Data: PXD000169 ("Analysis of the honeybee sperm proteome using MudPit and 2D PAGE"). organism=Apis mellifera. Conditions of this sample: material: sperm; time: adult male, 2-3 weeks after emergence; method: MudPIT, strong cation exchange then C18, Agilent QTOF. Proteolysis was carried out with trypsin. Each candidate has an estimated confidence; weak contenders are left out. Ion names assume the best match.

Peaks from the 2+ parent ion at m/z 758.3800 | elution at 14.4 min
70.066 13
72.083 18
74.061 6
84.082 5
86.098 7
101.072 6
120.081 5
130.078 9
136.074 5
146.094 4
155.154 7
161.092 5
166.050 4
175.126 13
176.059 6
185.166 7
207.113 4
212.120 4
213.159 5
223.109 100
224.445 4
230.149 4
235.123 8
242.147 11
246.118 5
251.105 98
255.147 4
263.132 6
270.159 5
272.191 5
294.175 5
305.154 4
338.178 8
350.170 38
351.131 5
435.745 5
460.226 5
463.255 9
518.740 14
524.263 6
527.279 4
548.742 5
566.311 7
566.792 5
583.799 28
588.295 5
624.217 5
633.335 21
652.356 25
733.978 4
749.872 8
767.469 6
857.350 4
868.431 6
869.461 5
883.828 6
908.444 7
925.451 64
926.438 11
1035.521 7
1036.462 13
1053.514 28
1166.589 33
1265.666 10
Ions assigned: 338.178 -> y(2) | 524.263 -> y(3) | 652.356 -> y(4) | 868.431 -> y(6) | 925.451 -> y(7) | 1053.514 -> y(8) | 1166.589 -> y(9) | 583.799 -> y(9)^2 | 1265.666 -> y(10) | 633.335 -> y(10)^2 | 251.105 -> b(2) | 350.170 -> b(3) | 463.255 -> b(4) | 518.740 -> y(8)-17^2 | 223.109 -> a(2) | 749.872 -> precursor-17^2 | 185.166 -> VL-28 internal | 213.159 -> VL internal | 242.147 -> LQ internal | 72.083 -> V immonium | 74.061 -> T immonium | 84.082 -> K-17 immonium | 86.098 -> L/I immonium | 101.072 -> Q immonium | 136.074 -> Y immonium
Possible peptides: {"SYVLQGTDKWYR": "near certain"}
Molecular formula: C70H102N18O20 | Theoretical neutral mass: 1514.7518 Da | Explained intensity: 71% | Bond coverage: 8 of 11 | Source protein: Uncharacterized protein LOC100576387 (LOC100576387, A0A7M7MPH9) | Residues: 141-152 | Neutral mass: 1514.745 Da | Order not shown by the fragments: S1-Y2, T7-D8, Y11-R12